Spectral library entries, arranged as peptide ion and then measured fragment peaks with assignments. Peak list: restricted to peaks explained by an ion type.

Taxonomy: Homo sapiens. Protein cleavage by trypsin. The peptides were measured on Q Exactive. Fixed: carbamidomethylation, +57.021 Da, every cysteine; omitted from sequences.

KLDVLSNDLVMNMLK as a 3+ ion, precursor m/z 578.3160
MZ: 147.111; I: 5; id: y1
MZ: 246.089; I: 15; id: int. MN
MZ: 260.195; I: 4; id: y2
MZ: 317.107; I: 5; id: int. SND
MZ: 328.183; I: 4; id: int. LDV
MZ: 345.159; I: 6; id: int. VMN
MZ: 377.126; I: 7; id: int. MNM
MZ: 391.233; I: 10; id: y3
MZ: 456.277; I: 8; id: b4
MZ: 490.215; I: 5; id: int. MNML
MZ: 505.277; I: 7; id: y4
MZ: 569.365; I: 12; id: b5
MZ: 636.317; I: 73; id: y5
MZ: 735.388; I: 100; id: y6
MZ: 885.462; I: 63; id: b8
MZ: 981.516; I: 6; id: b9-NH3
MZ: 998.546; I: 6; id: b9
Match probability: 99%

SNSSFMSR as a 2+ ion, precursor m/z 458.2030
MZ: 175.118; I: 66; id: y1
MZ: 185.055; I: 14; id: b2-NH3
MZ: 202.082; I: 19; id: b2
MZ: 393.188; I: 23; id: y3
MZ: 540.256; I: 57; id: y4
MZ: 627.291; I: 33; id: y5
MZ: 714.322; I: 100; id: y6
Match probability: 99%